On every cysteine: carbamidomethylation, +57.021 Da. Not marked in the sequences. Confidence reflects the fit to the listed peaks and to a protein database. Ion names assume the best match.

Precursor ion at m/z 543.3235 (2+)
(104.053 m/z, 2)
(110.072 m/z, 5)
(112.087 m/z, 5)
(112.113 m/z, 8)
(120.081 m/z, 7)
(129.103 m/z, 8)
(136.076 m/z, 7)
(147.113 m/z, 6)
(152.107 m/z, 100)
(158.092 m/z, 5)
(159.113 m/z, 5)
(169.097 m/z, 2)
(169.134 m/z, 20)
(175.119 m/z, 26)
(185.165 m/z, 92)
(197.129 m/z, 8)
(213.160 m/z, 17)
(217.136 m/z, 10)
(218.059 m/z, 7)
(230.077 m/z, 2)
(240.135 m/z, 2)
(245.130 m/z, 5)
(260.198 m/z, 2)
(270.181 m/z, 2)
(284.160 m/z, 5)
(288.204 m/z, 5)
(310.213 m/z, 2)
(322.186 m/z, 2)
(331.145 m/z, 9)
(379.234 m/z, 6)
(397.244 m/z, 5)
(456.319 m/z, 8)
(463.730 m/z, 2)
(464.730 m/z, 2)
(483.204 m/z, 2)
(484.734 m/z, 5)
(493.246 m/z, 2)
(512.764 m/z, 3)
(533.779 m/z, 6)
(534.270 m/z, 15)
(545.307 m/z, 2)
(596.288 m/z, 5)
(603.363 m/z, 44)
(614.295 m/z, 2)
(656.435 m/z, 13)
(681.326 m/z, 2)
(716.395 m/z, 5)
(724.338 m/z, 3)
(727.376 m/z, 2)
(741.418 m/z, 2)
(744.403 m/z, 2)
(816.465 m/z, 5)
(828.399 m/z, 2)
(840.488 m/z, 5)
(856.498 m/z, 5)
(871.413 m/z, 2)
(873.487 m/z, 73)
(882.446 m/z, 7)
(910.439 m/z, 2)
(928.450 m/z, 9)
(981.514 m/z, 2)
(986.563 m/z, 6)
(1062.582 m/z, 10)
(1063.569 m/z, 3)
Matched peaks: 147.113 is y1 | 260.198 is y2 | 456.319 is y3 | 656.435 is y5 | 816.465 is y6 | 873.487 is y7 | 986.563 is y8 | 213.160 is b2 | 270.181 is b3 | 129.103 is y1-H2O | 185.165 is a2 | 331.145 is int(IGC) | 379.234 is int(LSK(cr)-H2O) | 397.244 is int(LSK(cr))
Best hit: VIGCLSK(cr)LK, probability 99%
Share of listed intensity explained: 39%
Cleavages seen: 7 of 8
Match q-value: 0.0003
Protein match: Formate dehydrogenase-O major subunit (fdoG, P32176)
Location: 569-577

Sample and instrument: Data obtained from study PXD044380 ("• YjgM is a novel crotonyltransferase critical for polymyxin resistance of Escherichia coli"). The material is from Escherichia coli. The protease here was trypsin. MS instrument: Q Exactive | fragmentation: HCD.